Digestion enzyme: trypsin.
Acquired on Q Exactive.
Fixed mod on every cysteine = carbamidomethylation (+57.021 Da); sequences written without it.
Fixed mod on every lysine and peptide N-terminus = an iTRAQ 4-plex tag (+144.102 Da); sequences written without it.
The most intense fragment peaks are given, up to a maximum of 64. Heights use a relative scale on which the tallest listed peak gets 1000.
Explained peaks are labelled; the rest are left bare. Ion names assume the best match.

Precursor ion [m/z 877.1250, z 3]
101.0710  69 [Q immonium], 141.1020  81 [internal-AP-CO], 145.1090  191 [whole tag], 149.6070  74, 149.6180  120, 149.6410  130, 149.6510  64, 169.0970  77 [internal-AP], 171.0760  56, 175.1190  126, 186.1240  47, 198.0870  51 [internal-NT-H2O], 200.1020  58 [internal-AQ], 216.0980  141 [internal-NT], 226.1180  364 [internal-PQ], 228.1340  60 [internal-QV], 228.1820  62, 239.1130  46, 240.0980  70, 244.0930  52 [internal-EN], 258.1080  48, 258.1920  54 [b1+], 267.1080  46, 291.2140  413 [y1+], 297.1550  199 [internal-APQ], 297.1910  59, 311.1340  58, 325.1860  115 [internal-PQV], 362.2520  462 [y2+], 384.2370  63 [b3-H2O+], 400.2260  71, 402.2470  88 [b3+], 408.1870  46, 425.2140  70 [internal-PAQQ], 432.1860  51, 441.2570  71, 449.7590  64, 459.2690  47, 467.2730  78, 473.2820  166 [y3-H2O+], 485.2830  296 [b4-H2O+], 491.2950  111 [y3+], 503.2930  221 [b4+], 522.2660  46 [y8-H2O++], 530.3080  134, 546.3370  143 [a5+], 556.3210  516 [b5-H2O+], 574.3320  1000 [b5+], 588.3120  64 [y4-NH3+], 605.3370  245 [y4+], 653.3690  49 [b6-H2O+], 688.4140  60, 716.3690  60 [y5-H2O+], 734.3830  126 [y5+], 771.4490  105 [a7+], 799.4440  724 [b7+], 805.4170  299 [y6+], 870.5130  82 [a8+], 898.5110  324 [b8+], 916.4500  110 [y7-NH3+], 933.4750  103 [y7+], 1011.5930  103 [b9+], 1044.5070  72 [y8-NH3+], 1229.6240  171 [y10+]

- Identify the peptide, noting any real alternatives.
  LGSTAPQVLNTSSPAQQAENEAK
Assignment confidence: almost certain

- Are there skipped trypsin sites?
  There are none.

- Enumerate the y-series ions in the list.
  y1, y2, y3, y4, y5, y6, y7 and y10.

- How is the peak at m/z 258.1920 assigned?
  That's b1+ at m/z 258.1920, in other words the first residue (L), charge 1+.